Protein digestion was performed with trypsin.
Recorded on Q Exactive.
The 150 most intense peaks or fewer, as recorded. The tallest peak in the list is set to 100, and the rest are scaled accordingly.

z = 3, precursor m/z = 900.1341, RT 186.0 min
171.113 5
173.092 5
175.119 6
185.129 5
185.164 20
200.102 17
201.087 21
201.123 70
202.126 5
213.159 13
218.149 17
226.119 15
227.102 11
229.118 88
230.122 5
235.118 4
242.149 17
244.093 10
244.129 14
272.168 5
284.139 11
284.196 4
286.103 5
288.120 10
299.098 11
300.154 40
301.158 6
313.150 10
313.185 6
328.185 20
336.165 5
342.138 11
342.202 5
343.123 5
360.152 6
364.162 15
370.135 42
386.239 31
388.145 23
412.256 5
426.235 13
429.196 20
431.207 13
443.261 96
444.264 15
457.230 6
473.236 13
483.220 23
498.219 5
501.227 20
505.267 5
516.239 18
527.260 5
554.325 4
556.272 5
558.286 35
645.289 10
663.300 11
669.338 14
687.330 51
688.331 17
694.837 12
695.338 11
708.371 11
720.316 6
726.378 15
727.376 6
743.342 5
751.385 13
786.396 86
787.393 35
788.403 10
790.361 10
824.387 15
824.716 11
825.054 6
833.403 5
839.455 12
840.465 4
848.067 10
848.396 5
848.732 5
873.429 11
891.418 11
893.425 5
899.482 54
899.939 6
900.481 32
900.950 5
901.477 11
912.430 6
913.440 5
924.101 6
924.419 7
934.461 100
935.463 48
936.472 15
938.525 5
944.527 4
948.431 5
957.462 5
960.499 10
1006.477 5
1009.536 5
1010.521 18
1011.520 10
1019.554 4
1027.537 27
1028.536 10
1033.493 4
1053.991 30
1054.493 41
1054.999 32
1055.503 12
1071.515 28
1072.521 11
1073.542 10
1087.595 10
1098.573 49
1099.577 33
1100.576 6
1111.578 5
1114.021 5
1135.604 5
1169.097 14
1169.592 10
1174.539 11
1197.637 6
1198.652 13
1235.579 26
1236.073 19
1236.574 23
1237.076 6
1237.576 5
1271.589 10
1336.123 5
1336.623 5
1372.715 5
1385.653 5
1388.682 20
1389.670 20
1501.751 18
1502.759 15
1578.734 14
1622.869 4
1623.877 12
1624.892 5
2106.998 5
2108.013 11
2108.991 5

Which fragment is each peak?
y2 +AK at 218.15, y4 +PA at 386.24, y5 +G at 443.26, y6 +D at 558.29, y7 +E at 687.33, y8 +V at 786.40, y10 +QL at 1027.54, y11 +A at 1098.57, y12 +V at 1197.64, y17 at 1622.87, y23(2+) at 1135.60, b2 +DL at 229.12, b3 +A at 300.15, b4 +E at 429.20, b6 +SF at 663.30, b7 +G at 720.32, b8 +L at 833.40, b9 +D at 948.43, b14(2+) at 694.84, b15 +L at 1501.75, b15(2+) at 751.39, y5-NH3 at 426.24, y10-H2O at 1009.54, y10-NH3 at 1010.52, y10-H2O(2+) at 505.27, b5-H2O at 498.22, b6-H2O at 645.29, a2 at 201.12, internal-GL at 171.11, internal-AE-CO at 173.09, internal-LA at 185.13, internal-LV-CO at 185.16, internal-AQ at 200.10, internal-AE at 201.09, internal-LV at 213.16, internal-GPA at 226.12, internal-QL at 242.15, internal-DK at 244.13, internal-ALV at 284.20, internal-AES at 288.12, internal-PSGA at 313.15, internal-KPS at 313.19, internal-LVE at 342.20, internal-LVAQ at 412.26, internal-LVED at 457.23, a2 13C at 202.13, b2 13C at 230.12, b3 13C at 301.16, y5 13C at 444.26, y7 13C at 688.33, b14(2+) 13C at 695.34, y8 13C at 787.39, y8 13C2 at 788.40, y10-NH3 13C at 1011.52, y10 13C at 1028.54, y11 13C at 1099.58, y11 13C2 at 1100.58, b15 13C at 1502.76

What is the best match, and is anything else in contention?
DLAESFGLDKPSGALVAQLVEDGPAAK
Posterior probability: 0.99
Lower-ranked matches: none

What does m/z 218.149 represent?
The peak at m/z 218.149 belongs to y2, i.e. the last 2 residues (AK), charge 1+.